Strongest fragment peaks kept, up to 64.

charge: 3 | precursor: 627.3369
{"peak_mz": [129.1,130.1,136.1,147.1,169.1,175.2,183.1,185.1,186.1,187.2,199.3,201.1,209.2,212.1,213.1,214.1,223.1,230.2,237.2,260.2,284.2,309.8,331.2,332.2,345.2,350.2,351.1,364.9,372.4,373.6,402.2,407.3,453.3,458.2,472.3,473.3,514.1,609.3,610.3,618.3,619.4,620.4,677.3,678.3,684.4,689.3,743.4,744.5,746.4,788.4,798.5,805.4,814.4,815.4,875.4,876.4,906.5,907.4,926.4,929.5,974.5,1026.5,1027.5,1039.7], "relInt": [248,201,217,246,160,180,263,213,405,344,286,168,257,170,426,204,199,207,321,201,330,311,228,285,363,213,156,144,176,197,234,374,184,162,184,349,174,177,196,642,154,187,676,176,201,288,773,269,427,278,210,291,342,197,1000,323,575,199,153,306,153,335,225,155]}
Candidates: {"HVLGPNAGEVTQGFAAALK": "99%"}
PTMs: none
Monoisotopic mass: 1878.9952 Da
Explained intensity: 50%
Bond coverage: 16 of 18
Taxon: Homo sapiens
Residues whose order the peaks leave open: H1-V2, P5-N6
Labelled peaks:
129.1	y1-18
147.1	y1
209.2	a2
237.2	b2
260.2	y2
309.8	b6^2
331.2	y3
332.2	b3-18
345.2	b7^2
350.2	b3
402.2	y4
407.3	b4
473.3	y5
618.3	b6
619.4	b6 M+1
620.4	y6
677.3	y7
678.3	y7 M+1
689.3	b7 or y14^2
746.4	b8
788.4	y8-17
805.4	y8
875.4	b9
876.4	b9 M+1
906.5	y9
907.4	y9 M+1
974.5	b10

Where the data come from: Material from Homo sapiens was analysed. Experimental condition: run type: fraction series; strain: HCCLM3; material: cultured cells; health: hepatocellular carcinoma; medium: DMEM with 10% fetal bovine serum; extract: whole-cell lysate tryptic peptides, high-pH reversed-phase fractionated; fraction: 6. The enzyme used for digestion was trypsin. Instrument: Q Exactive HF, HCD. Fragment m/z values are accurate only to about 0.5.